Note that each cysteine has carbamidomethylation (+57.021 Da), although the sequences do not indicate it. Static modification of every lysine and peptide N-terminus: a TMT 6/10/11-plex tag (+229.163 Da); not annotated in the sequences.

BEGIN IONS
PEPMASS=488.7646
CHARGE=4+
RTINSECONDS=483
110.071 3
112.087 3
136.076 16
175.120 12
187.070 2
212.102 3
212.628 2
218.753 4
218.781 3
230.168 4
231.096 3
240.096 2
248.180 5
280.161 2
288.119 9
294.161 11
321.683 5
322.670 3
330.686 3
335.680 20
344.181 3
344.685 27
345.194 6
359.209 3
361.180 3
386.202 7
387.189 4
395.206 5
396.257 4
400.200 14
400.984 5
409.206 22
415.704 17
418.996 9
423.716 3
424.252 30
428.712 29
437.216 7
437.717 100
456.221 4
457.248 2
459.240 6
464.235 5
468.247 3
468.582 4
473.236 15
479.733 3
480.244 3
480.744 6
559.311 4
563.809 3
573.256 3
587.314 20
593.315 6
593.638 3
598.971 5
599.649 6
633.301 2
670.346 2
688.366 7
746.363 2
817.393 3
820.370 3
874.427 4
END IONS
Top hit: EHGSEKPRPDADR 90%
Molecular formula: C76[13C]8H136N24[15N]2O27
Mass error: +0.8 ppm
Share of listed intensity explained: 7%
Bond coverage: 5 of 12
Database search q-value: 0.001
Species: Rattus norvegicus
Observed mass: 1951.029 Da
Order not shown by the fragments: H2-K6, P7-R8, P9-D10, A11-D12
Peak assignments:
* 175.120 = y1 +R
* 361.180 = y3 +AD
* 573.256 = y5 +PD
* 359.209 = b1 +E
* 563.809 = b6²⁺
* 593.315 = b12³⁺
* 110.071 = immonium H
* 112.087 = immonium R-NH3
* 230.168 = whole tag

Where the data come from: The sample under study is from Rattus norvegicus. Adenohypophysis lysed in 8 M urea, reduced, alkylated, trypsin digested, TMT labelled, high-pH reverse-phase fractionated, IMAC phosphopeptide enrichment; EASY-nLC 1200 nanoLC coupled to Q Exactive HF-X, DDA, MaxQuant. Conditions of this sample: material: adenohypophysis; multiplexed conditions: negative control and GnRH (gonadorelin) treated. Cleavage enzyme: trypsin. Frag. method: HCD.